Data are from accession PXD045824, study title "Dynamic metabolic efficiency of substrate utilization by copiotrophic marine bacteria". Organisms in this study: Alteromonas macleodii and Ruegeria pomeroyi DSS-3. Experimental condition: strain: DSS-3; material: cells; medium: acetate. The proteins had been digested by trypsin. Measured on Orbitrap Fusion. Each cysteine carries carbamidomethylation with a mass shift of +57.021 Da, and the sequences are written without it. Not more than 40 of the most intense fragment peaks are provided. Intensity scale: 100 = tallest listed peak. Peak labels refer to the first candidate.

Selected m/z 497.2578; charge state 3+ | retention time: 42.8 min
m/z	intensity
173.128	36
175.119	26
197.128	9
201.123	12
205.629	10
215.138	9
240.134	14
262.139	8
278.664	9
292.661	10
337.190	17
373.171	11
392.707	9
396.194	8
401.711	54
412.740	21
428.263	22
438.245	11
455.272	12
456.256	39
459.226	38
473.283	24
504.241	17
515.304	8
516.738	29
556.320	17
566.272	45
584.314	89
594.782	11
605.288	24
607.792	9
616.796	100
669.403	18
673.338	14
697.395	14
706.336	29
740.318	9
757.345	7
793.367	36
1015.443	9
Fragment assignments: 262.139 -> y2 | 292.661 -> b5++ | 373.171 -> y3-NH3 | 428.263 -> a4 | 438.245 -> b4-H2O | 455.272 -> internal RGIQ | 456.256 -> b4 | 504.241 -> y4 | 556.320 -> a5 | 584.314 -> b5 | 605.288 -> y5 | 669.403 -> a6 | 697.395 -> b6 | 706.336 -> y6 | 793.367 -> y7
Assignment: ERGIQISTTNQDK, 99%
Formula: C60H104N20O24
Monoisotopic mass: 1488.7532 Da
Intensity explained: 40%
Bonds covered: 7 of 12
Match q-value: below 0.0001
From protein: D-3-phosphoglycerate dehydrogenase (serA, Q5LN57)
Organism: Ruegeria pomeroyi